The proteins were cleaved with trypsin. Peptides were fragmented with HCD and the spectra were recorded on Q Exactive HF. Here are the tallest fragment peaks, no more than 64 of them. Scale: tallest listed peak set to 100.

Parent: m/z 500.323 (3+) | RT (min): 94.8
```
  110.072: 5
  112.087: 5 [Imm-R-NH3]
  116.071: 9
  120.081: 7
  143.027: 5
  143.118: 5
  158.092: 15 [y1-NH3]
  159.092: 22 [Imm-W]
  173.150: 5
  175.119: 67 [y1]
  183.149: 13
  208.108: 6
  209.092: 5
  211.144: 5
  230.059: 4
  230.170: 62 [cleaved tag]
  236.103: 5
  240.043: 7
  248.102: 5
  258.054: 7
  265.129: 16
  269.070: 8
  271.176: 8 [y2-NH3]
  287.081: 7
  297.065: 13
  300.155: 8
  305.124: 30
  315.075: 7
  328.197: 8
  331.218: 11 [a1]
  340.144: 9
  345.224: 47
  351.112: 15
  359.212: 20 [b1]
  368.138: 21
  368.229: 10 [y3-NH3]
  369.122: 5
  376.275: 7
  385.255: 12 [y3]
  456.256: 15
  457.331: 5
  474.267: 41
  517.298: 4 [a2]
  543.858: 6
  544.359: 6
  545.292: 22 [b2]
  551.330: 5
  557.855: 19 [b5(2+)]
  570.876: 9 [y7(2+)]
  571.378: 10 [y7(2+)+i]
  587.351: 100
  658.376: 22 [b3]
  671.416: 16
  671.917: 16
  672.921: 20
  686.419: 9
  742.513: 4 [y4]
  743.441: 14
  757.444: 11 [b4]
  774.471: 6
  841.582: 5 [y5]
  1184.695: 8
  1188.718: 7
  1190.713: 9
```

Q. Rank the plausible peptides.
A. [+229.1629]-EWLVK[+229.1629]PIR
P(correct): 0.99
Could also be: none

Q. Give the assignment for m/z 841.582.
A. The peak at m/z 841.582 is assigned to y5, which represents the last 5 residues (VKPIR), charge 1+.

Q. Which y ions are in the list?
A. y1, y3, y4, y5 and y7.

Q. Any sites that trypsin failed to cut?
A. No, none.

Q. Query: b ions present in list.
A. b1, b2, b3, b4 and b5.